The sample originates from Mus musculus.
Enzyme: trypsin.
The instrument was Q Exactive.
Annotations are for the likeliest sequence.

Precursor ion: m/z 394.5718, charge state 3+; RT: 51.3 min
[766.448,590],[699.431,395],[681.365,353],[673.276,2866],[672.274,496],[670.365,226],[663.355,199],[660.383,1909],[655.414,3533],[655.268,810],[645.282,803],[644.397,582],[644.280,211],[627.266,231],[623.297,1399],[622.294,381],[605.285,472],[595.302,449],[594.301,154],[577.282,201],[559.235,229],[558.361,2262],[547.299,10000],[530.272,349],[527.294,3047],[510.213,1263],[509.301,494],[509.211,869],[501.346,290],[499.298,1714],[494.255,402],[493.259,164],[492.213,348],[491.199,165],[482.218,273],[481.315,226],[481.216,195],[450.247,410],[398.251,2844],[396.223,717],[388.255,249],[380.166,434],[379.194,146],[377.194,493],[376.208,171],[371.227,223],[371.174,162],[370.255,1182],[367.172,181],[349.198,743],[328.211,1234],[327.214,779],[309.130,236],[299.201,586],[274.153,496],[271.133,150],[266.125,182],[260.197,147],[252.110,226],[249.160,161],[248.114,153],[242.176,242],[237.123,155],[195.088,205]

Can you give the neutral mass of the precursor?
1180.694 Da, the result of (m/z minus 1.00728) times 3.

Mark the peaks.
  260.20 y2+ +LK
  388.26 y3+ +Q
  558.36 y5+ +GI
  655.41 y6+ +P
  328.21 y6++
  327.21 b3+ +RAV
  398.25 b4+ +A
  527.29 b5+ +E
  681.37 b7+ +PG
  371.23 y3-NH3+
  766.45 y7-H2O+
  663.36 b7-H2O+
  509.30 b10-H2O++
  370.26 a4+
  499.30 a5+
  396.22 PGIQ internal

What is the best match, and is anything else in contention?
  RAVAEPGIQLK 99%

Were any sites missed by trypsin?
Count: 1. Location: after R1.

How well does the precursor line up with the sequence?
Error in ppm: +0.6 (calculated m/z 394.5715).

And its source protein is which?
Cartilage oligomeric matrix protein (Comp, Q9R0G6), residues 626 to 636 (shared; other genes: 2).

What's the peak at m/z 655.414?
The annotation at m/z 655.414 is y6+, which stands for the last 6 residues (PGIQLK), charge 1+.